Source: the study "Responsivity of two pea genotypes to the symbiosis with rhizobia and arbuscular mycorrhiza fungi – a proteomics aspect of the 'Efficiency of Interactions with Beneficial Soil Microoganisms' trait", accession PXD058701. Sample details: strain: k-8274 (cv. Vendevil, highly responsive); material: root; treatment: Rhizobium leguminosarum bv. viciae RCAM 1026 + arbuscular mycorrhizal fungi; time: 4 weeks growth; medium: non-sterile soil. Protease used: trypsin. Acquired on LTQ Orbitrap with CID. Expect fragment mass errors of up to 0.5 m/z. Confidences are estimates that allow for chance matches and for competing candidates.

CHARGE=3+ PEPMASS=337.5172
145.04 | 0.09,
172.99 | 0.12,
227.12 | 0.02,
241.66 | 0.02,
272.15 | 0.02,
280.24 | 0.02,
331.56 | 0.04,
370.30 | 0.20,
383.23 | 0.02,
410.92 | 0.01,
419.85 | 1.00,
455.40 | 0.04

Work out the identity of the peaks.
- y7++, 370.30
- y8++, 419.85
- y9++, 455.40
- b2, 172.99
- a2, 145.04
- prec-H2O+++, 331.56

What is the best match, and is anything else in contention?
TAVGAEVAHR
Est. probability: 99%
Runners-up: none in contention

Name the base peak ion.
That's y8++ at m/z 419.85, in other words the last 8 residues (VGAEVAHR), charge 2+.